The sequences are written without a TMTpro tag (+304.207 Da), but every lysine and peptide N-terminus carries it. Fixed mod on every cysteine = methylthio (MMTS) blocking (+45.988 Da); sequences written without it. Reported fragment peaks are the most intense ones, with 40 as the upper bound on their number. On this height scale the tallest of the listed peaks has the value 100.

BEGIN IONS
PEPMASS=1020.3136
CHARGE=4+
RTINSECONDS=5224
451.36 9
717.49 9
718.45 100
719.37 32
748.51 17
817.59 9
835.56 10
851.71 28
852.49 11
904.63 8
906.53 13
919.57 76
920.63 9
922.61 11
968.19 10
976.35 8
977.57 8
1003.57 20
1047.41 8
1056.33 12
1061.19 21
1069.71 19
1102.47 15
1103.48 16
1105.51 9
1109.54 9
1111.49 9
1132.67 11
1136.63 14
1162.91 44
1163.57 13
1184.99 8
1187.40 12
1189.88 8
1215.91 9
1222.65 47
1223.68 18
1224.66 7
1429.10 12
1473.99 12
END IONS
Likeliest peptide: GISASSPLQTSLVRPAGLADFGPSSASSPLSSPLSK
P(correct): 90%
PTMs: only the fixed ones
Elemental formula: C167[13C]14H299N43[15N]4O58
Theoretical neutral mass: 4077.2243 Da
Mass error: +0.2 ppm
Explained intensity: 21%
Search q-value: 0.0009
Source protein: Chromatin-remodeling ATPase INO80 (INO80, Q9ULG1)
Protein positions: 1485-1520
Protein's organism: Homo sapiens
Measured neutral mass: 4077.225 Da
Peaks accounted for: 851.71 is b14 2+ | 748.51 is y4 | 1187.40 is b21 2+ | 1056.33 is b19 2+ | 1473.99 is b28 2+ | 1132.67 is y8 | 922.61 is y6 | 835.56 is y5 | 1215.91 is b22 2+ | 817.59 is y5-H2O | 451.36 is y1 | 1047.41 is b19-H2O 2+

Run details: Biological source: Homo sapiens. The study used BioID proximity labelling to identify proteins near the receptor tyrosine kinase ALK in neuroblastoma cells. Cells expressing inducible ALK-BirA* fusions were stimulated with ALKAL ligands with or without the ALK inhibitor lorlatinib. Biotinylated proteins were pulled down and quantified by TMT multiplexing. Sample details: strain: neuroblastoma cell line expressing inducible ALK-BirA*; material: cells; extract: streptavidin pull-down of biotinylated proteins. The protein sample was treated with trypsin for digestion. Instrument: Orbitrap Fusion Lumos; fragmentation: CID. Fragment m/z values are accurate only to about 0.5.